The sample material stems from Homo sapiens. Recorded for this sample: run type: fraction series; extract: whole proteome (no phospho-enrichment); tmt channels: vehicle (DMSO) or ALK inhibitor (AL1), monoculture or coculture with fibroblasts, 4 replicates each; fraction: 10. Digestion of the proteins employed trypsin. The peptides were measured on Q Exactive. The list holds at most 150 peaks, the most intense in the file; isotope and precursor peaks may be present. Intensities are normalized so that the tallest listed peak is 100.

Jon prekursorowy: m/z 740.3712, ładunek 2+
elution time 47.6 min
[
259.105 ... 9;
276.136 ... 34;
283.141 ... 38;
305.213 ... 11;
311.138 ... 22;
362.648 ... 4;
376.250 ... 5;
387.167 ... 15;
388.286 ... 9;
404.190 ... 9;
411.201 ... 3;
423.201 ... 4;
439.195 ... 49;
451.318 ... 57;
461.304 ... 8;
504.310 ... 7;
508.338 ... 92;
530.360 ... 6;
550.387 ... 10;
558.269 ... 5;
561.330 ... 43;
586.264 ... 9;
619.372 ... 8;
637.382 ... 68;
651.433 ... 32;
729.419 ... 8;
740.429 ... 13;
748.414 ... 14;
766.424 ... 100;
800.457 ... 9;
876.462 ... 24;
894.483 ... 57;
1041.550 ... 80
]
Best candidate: YFQFQEEGK(tmtpro) (prob. 0.99)
Modified residues: a TMTpro tag on K9
Chemical formula: C63[13C]7H99N13[15N]2O20
Monoisotopic mass: 1478.7366 Da
Matched intensity: 73%
Backbone bonds with an ion: 7 of 8
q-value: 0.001
Protein match: Actin-related protein 2/3 complex subunit 2 (ARPC2, O15144)
Organism: Homo sapiens
Stretches of unproven order: Y1-F2
Peak labels: 283.14 [a2], 305.21 [cleaved tag], 311.14 [b2], 404.19 [internal QFQ], 411.20 [a3], 423.20 [internal FQF], 439.20 [b3], 451.32 [y1], 508.34 [y2], 558.27 [a4], 586.26 [b4], 619.37 [y3-H2O], 637.38 [y3], 748.41 [y4-H2O], 766.42 [y4], 894.48 [y5], 1041.55 [y6]